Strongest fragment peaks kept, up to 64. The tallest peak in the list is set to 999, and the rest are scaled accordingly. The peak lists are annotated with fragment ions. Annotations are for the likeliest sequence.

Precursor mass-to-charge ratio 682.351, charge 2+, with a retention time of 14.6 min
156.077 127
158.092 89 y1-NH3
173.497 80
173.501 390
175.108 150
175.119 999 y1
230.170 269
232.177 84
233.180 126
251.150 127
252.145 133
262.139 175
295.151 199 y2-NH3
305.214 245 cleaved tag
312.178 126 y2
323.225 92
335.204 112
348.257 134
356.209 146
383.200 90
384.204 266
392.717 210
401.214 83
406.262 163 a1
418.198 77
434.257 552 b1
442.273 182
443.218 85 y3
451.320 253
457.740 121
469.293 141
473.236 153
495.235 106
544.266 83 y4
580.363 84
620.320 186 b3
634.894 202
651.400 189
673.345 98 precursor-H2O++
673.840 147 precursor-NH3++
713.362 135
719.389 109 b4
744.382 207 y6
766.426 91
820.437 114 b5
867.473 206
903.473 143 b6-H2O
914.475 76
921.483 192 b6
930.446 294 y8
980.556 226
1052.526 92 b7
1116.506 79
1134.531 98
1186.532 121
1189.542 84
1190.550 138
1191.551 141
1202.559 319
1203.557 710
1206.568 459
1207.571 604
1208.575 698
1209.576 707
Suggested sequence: (+304.21)-EGEVTTMHR (prob. 99%)
Calculated monoisotopic mass: 1362.6886 Da
Share of listed intensity explained: 31%
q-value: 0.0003

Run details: The analysed material came from Rattus norvegicus. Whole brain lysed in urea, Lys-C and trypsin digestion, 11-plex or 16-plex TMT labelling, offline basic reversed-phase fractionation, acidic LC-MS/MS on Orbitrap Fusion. Sample conditions: material: whole brain. Digestion: trypsin. Instrument = Orbitrap Fusion; fragmentation = HCD.